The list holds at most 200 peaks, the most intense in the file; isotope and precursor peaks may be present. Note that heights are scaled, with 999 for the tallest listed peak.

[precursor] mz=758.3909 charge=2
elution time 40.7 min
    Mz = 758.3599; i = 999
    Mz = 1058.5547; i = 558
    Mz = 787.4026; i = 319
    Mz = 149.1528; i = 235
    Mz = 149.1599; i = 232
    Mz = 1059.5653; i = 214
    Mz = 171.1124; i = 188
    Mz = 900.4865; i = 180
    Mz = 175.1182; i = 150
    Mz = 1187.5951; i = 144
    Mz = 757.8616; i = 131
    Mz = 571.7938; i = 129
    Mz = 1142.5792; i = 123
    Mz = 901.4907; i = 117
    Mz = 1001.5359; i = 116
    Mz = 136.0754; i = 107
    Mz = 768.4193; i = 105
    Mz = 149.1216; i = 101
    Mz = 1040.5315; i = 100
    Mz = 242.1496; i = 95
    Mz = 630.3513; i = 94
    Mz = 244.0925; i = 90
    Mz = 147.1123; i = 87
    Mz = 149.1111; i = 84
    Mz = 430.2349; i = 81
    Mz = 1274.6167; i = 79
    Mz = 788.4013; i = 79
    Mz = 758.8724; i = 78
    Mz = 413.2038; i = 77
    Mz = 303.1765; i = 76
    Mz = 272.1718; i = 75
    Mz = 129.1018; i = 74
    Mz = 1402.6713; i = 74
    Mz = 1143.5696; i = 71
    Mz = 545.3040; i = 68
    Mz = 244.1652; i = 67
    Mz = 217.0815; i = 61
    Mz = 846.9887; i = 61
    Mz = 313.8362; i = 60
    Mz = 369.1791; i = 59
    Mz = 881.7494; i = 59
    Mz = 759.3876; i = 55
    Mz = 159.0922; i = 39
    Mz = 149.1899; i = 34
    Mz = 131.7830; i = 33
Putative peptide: LGASEGTINQEIQR
Probability: 99%
Intensity explained: 40%
Bond coverage: 10 of 13
Source protein: Bridge-like lipid transfer protein family member 1 (BLTP1, Q2LD37)
Precursor neutral mass: 1514.767 Da
Stretches of unproven order: L1-G2, N9-Q10, E11-I12
Fragment matches:
171.11 b2
175.12 y1
217.08 int. SE
242.15 b3
303.18 y2
545.30 y4
787.40 y6
788.40 y6 13C
900.49 y7
901.49 y7 13C
1001.54 y8
1058.55 y9
1059.57 y9 13C
1187.60 y10
1274.62 y11

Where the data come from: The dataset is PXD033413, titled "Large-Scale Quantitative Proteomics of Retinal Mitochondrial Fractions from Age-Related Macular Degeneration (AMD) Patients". This sample is of Homo sapiens origin. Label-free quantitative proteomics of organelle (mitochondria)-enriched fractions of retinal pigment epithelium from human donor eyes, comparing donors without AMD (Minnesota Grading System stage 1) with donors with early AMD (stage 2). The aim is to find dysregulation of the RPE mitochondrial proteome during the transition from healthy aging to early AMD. Conditions of this sample: material: retinal pigment epithelium, organelle-enriched fraction; clinical group: no AMD (Minnesota Grading System stage 1). Cleaved with trypsin. Tandem mass spectra were obtained on Orbitrap Fusion Lumos.